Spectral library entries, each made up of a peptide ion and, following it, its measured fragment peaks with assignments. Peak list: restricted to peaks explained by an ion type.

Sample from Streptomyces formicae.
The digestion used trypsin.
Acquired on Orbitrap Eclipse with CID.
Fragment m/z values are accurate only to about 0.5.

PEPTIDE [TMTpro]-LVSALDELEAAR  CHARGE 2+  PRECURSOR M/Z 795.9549
<peaks>
317.19:14 [y3]
390.35:17 [a1]
418.30:44 [b1]
517.39:39 [b2]
559.25:17 [y5]
604.34:10 [b3]
675.43:34 [b4]
688.39:74 [y6]
689.41:8 [y6 13C]
786.98:35 [parent-H2O 2+]
803.29:8 [y7]
903.56:61 [b6]
904.55:7 [b6 13C]
916.44:8 [y8]
987.53:11 [y9]
1032.67:30 [b7]
1074.49:65 [y10]
1145.61:9 [b8]
1173.65:100 [y11]
1174.50:15 [y11 13C]
1274.70:30 [b9]
1345.76:7 [b10]
1416.80:21 [b11]
1417.83:8 [b11 13C]
</peaks>
Reliability: 99%

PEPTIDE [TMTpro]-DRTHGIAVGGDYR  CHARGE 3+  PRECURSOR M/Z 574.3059
<peaks>
338.19:60 [y2]
692.40:100 [b11 2+]
</peaks>
Reliability: 95%